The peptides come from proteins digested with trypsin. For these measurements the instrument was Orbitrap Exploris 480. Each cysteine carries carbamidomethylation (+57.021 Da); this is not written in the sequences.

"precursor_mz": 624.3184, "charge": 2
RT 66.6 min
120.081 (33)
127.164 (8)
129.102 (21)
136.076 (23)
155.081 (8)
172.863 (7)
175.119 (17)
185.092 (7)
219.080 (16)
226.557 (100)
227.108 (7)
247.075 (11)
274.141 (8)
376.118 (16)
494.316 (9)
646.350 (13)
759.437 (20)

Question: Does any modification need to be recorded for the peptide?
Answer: No, nothing to report.

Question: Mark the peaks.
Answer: y(1) (175.119) | a(2) (219.080) | b(2) (247.075) | b(3) (376.118) | y(5) (646.350) | y(6) (759.437)

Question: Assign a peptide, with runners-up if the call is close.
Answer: DMEIIQTELR (99%)

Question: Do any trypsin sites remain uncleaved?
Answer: None.

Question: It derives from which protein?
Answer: Obg-like ATPase 1 (DAEQUDRAFT_715835, A0A165MMD1, Daedalea quercina), residues 144 to 153 (other genes whose proteins hold it: 1).

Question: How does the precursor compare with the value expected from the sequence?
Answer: With a calculated m/z of 624.3186, the error comes to -0.4 ppm.